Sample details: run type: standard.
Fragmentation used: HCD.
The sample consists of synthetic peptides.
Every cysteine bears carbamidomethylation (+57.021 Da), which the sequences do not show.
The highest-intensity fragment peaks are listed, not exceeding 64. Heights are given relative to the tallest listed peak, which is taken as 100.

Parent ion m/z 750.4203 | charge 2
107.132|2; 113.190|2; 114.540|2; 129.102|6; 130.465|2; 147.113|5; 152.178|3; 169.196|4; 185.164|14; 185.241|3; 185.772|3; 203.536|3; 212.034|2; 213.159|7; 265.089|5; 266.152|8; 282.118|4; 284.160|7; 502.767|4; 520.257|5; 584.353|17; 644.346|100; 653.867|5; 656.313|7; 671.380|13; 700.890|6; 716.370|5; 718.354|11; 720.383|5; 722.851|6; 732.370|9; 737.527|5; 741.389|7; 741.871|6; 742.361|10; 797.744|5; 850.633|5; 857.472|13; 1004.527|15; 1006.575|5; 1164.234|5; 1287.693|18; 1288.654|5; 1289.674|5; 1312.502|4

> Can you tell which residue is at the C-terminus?
It is lysine (K).

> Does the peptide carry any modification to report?
No, there is none to report.

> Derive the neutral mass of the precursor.
M = (m/z − 1.00728) × 2 = 1498.826 Da.

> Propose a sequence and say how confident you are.
VLPSVFWSPPSRK [0.99]

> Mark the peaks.
ion	m/z
y1-H2O	129.102
y1	147.113
a2	185.164
b2	213.159
int. PSV-H2O	266.152
int. PSV	284.160
y8++	502.767
int. SVFW	520.257
y5	584.353
y11++	644.346
y6	671.380
y12++	700.890
y7	857.472
y8	1004.527
y11	1287.693

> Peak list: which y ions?
y1, y5, y6, y7, y8, y11 and y12.